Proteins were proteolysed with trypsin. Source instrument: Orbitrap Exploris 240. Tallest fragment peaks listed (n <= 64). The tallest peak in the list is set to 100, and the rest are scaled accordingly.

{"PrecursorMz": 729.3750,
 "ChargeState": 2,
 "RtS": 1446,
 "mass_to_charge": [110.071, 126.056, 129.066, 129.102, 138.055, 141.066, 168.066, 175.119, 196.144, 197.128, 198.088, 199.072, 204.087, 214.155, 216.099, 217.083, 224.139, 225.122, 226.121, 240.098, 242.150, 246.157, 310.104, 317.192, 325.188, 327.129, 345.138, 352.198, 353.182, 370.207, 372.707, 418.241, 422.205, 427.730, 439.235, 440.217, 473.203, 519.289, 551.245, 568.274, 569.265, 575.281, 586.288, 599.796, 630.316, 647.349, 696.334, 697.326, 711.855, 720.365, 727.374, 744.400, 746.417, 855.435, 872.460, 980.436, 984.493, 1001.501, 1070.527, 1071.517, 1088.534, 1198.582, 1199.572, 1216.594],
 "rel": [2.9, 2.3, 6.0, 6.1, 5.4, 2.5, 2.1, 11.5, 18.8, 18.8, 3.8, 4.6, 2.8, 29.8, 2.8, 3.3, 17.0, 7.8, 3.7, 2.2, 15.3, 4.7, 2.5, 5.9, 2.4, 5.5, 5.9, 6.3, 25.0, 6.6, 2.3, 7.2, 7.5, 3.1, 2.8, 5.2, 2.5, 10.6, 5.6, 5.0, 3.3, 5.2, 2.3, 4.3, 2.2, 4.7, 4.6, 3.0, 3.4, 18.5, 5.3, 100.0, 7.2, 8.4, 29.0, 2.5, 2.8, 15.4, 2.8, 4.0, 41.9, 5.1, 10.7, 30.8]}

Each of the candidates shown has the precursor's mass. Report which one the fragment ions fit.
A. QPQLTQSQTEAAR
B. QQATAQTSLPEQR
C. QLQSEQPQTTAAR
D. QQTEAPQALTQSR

Candidate C: QLQSEQPQTTAAR.

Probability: 90%
Annotated peaks: 175.119 = y1 | 198.088 = int QS-H2O | 199.072 = int SE-H2O | 214.155 = a2 | 216.099 = int QS | 217.083 = int SE | 224.139 = b2-H2O | 225.122 = b2-NH3 | 226.121 = int QP | 242.150 = b2 | 246.157 = y2 | 317.192 = y3 | 327.129 = int QSE-H2O | 345.138 = int QSE | 352.198 = b3-H2O | 353.182 = b3-NH3 | 370.207 = b3 | 372.707 = y7 2+ | 418.241 = y4 | 427.730 = y8-H2O 2+ | 439.235 = b4-H2O | 440.217 = b4-NH3 | 519.289 = y5 | 568.274 = b5-H2O | 586.288 = b5 | 599.796 = y11-H2O 2+ | 630.316 = y6-NH3 | 647.349 = y6 | 696.334 = b6-H2O | 720.365 = precursor-H2O 2+ | 727.374 = y7-NH3 | 744.400 = y7 | 855.435 = y8-NH3 | 872.460 = y8 | 1001.501 = y9 | 1070.527 = y10-H2O | 1071.517 = y10-NH3 | 1088.534 = y10 | 1198.582 = y11-H2O | 1199.572 = y11-NH3 | 1216.594 = y11